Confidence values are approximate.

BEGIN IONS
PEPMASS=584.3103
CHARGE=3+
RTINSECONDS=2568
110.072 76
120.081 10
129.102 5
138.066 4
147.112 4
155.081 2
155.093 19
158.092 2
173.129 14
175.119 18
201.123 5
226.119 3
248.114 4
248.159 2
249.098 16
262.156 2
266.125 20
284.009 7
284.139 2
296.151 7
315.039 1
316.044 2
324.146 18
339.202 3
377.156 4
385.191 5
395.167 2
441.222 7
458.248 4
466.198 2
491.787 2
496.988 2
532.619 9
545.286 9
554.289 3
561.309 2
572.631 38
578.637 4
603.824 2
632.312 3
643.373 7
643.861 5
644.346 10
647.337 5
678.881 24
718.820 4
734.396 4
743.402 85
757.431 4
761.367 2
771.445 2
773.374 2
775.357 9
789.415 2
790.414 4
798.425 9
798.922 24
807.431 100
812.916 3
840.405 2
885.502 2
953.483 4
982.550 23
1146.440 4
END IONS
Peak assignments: {"175.12": "y1", "458.25": "y3", "545.29": "y4", "644.35": "y5", "757.43": "y6", "885.50": "y8", "982.55": "y9", "678.88": "y12^2", "743.40": "y13^2", "807.43": "y14^2", "266.13": "b2", "395.17": "b3", "466.20": "b4", "385.19": "b6^2", "554.29": "b10^2", "603.82": "b11^2", "647.34": "b12^2", "158.09": "y1-NH3", "441.22": "y3-NH3", "561.31": "y10-NH3^2", "734.40": "y13-H2O^2", "798.43": "y14-H2O^2", "798.92": "y14-NH3^2", "248.11": "b2-H2O", "249.10": "b2-NH3", "377.16": "b3-H2O", "578.64": "prec-NH3^3", "155.08": "internal PG", "226.12": "internal PGA", "284.14": "internal PW", "339.20": "internal PGAI", "110.07": "imm(H)", "120.08": "imm(F)"}
Peptide: HQEAFRPGAIVSPWR (very high)
Modifications: none; Theoretical neutral mass: 1749.9063 Da; Intensity explained: 72%; Bond coverage: 11 of 14; Taxon: Homo sapiens

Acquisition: Organism(s): Homo sapiens. The spectra were recorded with HCD fragmentation.